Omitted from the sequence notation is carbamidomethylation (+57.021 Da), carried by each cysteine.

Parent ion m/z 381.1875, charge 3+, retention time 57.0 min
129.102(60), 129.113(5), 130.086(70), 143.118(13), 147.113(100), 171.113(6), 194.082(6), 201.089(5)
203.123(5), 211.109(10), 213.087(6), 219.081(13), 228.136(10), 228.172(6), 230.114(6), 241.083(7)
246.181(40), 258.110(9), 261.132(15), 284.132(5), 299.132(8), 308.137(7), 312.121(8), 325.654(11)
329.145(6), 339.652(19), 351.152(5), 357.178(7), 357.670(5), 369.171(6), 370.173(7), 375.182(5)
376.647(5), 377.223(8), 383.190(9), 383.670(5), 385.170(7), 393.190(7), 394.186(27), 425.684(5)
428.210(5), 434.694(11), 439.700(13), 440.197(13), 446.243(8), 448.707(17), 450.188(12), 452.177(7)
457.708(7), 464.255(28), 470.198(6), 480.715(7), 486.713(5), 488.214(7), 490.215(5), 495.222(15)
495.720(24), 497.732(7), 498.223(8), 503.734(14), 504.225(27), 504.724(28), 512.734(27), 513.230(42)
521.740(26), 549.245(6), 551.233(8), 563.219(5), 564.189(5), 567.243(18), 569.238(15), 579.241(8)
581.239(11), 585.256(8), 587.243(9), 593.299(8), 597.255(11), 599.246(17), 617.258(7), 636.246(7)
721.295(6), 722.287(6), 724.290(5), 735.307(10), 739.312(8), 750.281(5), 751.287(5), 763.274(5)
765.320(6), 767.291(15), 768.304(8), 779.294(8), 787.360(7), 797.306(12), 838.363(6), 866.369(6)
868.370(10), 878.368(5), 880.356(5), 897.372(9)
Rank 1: VQEAVESMVK with a sodium ion in place of a proton (+21.982 Da) (unlocalised)
Est. probability: 0.90
Species: Homo sapiens
Measured neutral mass: 1140.541 Da
Marked peaks: 129.102 y1-H2O, 130.086 y1-NH3, 147.113 y1, 211.109 b2-NH3, 228.136 b2, 246.181 y2, 299.132 y5-H2O^2, 308.137 y5^2, 329.145 int. QEA, 357.178 b3, 357.670 y6^2, 375.182 p-H2O^3, 377.223 y3, 393.190 y7^2, 428.210 b4, 446.243 y4-H2O, 448.707 y8-H2O^2, 457.708 y8^2, 464.255 y4, 512.734 y9-H2O^2, 513.230 y9-NH3^2, 521.740 y9^2, 878.368 b8-H2O

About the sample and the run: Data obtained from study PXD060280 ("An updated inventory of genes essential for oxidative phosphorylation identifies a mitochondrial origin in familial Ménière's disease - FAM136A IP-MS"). Source species: Homo sapiens. The digestion used trypsin. Instrument = Orbitrap Exploris 480; fragmentation = HCD.